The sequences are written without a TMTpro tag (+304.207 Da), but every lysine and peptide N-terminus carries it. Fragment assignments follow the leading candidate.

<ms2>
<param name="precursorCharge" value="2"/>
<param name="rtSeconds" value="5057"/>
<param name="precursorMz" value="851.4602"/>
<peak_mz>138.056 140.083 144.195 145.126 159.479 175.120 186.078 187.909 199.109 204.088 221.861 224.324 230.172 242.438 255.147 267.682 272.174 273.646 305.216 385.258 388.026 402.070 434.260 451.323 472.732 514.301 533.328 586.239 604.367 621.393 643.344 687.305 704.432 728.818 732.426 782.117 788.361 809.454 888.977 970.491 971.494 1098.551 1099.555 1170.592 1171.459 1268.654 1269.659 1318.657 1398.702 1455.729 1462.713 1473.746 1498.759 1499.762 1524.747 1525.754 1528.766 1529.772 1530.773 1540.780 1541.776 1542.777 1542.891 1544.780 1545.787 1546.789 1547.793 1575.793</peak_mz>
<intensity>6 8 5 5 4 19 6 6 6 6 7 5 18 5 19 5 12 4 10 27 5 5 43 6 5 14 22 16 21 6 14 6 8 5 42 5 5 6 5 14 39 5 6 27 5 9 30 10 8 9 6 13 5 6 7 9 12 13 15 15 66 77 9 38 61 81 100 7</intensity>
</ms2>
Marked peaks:
175.120: y(1) +R
272.174: y(2) +P
385.258: y(3) +L
514.301: y(4) +E
643.344: y(5) +E
970.491: y(8) +PTE
1098.551: y(9) +Q
1268.654: y(11) +VA
434.260: b(1) +E
533.328: b(2) +V
604.367: b(3) +A
732.426: b(4) +Q
255.147: y(2)-NH3
704.432: a(4)
586.239: int(PTEEE)
305.216: intact tag
1099.555: y(9) isotope
Proposed sequence: EVAQPTEEELPR [very high, 99%]
Molecular formula: C67[13C]7H121N17[15N]2O26
Monoisotopic mass: 1700.8906 Da
Mass error: +9.0 ppm
Share of listed intensity explained: 27%
Taxon: Mus musculus
Measured neutral mass: 1700.906 Da

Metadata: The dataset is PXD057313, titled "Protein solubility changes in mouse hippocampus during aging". Organism(s): Mus musculus. Recorded for this sample: run type: fraction series; material: hippocampus; fraction: 13. The digest was prepared with trypsin. Spectra were recorded on Orbitrap Exploris 480 using HCD fragmentation.